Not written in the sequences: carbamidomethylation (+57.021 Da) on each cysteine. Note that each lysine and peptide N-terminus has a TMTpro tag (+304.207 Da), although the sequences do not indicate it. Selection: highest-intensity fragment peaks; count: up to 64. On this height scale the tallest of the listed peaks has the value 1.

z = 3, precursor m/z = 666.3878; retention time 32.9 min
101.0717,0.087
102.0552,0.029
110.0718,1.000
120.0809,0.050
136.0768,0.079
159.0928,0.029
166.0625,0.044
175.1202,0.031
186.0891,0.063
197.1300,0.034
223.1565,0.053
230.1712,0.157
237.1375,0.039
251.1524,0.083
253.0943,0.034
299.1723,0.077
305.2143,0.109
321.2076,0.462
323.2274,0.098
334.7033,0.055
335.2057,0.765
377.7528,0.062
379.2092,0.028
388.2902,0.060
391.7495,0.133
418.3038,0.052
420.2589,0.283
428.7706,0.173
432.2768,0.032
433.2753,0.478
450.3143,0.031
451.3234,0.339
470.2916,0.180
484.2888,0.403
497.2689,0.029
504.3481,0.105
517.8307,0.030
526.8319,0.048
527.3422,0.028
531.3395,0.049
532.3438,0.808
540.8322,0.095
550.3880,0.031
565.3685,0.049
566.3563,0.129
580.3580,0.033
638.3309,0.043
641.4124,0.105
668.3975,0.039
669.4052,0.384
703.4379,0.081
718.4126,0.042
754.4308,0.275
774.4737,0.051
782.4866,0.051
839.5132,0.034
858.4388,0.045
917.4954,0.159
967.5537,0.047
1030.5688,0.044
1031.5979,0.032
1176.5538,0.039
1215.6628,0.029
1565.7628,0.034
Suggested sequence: QVHIGQLYSTDK
Estimated probability: 99%
Mods: only the fixed ones
Formula: C77[13C]14H147N19[15N]4O26
Backbone bonds with an ion: 10 of 11
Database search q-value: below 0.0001
Source protein: LYR motif-containing protein 4 (Lyrm4, Q8K215)
Order taken from the database: S9-T10
Identified fragments:
101.0717,0.087 <immonium Q>
102.0552,0.029 <n/a>
110.0718,1.000 <immonium H>
120.0809,0.050 <n/a>
136.0768,0.079 <immonium Y>
159.0928,0.029 <n/a>
166.0625,0.044 <n/a>
175.1202,0.031 <n/a>
186.0891,0.063 <internal GQ>
197.1300,0.034 <n/a>
223.1565,0.053 <internal HI-CO>
230.1712,0.157 <n/a>
237.1375,0.039 <internal VH>
251.1524,0.083 <internal HI>
253.0943,0.034 <n/a>
299.1723,0.077 <internal IGQ>
305.2143,0.109 <cleaved tag>
321.2076,0.462 <n/a>
323.2274,0.098 <n/a>
334.7033,0.055 <n/a>
335.2057,0.765 <b(3) 2+>
377.7528,0.062 <n/a>
379.2092,0.028 <n/a>
388.2902,0.060 <n/a>
391.7495,0.133 <b(4) 2+>
418.3038,0.052 <n/a>
420.2589,0.283 <b(5) 2+>
428.7706,0.173 <n/a>
432.2768,0.032 <n/a>
433.2753,0.478 <b(1)>
450.3143,0.031 <n/a>
451.3234,0.339 <y(1)>
470.2916,0.180 <n/a>
484.2888,0.403 <b(6) 2+>
497.2689,0.029 <n/a>
504.3481,0.105 <a(2)>
517.8307,0.030 <n/a>
526.8319,0.048 <n/a>
527.3422,0.028 <n/a>
531.3395,0.049 <n/a>
532.3438,0.808 <b(2)>
540.8322,0.095 <b(7) 2+>
550.3880,0.031 <n/a>
565.3685,0.049 <n/a>
566.3563,0.129 <y(2)>
580.3580,0.033 <n/a>
638.3309,0.043 <n/a>
641.4124,0.105 <a(3)>
668.3975,0.039 <n/a>
669.4052,0.384 <b(3)>
703.4379,0.081 <n/a>
718.4126,0.042 <n/a>
754.4308,0.275 <y(4)>
774.4737,0.051 <n/a>
782.4866,0.051 <b(4)>
839.5132,0.034 <b(5)>
858.4388,0.045 <n/a>
917.4954,0.159 <y(5)>
967.5537,0.047 <n/a>
1030.5688,0.044 <n/a>
1031.5979,0.032 <n/a>
1176.5538,0.039 <n/a>
1215.6628,0.029 <y(8)>
1565.7628,0.034 <n/a>

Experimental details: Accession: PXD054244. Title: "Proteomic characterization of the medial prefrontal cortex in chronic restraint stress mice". The sample was obtained from Mus musculus. Chronic restraint stress was used to model depression in mice, and proteins of the medial prefrontal cortex were compared between stressed and control mice by TMT-labelled quantitative proteomics. Differential proteins were analysed for functional enrichment, pointing to synaptic function, autophagy and Wnt2b/beta-catenin signalling. Conditions of this sample: material: medial prefrontal cortex. Cleavage enzyme: trypsin. Data acquired on Orbitrap Fusion Lumos.